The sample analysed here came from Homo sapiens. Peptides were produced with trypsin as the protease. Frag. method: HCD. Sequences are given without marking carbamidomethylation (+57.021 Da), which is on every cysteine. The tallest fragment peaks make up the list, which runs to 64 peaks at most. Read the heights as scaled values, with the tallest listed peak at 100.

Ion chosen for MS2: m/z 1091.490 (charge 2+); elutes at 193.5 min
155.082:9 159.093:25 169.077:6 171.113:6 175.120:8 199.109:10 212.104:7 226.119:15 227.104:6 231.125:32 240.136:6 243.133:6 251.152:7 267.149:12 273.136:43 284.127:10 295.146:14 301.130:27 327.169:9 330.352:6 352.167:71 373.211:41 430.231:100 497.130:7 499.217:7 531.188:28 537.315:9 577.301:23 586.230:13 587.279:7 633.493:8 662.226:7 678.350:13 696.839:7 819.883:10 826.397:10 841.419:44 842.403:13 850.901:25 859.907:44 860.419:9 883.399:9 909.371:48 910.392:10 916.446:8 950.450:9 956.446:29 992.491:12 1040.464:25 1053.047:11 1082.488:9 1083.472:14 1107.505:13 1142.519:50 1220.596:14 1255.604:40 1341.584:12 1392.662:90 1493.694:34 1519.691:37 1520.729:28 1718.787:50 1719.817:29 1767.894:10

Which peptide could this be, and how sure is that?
{"NWDDMKHLWDYTFGPEK": "99%"}

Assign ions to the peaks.
- y3, 373.211
- y4, 430.231
- y5, 577.301
- y6, 678.350
- y7, 841.419
- y8, 956.446
- y9, 1142.519
- y10, 1255.604
- y11, 1392.662
- y11^2+, 696.839
- y13^2+, 826.397
- b2, 301.130
- b4, 531.188
- b5, 662.226
- b8, 1040.464
- b10, 1341.584
- b7-H2O, 909.371
- a2, 273.136
- prec-H2O^2+, 1082.488
- internal GP, 155.082
- internal PE-CO, 199.109
- internal PE, 227.104
- internal HL, 251.152
- internal GPE, 284.127
- imm W, 159.093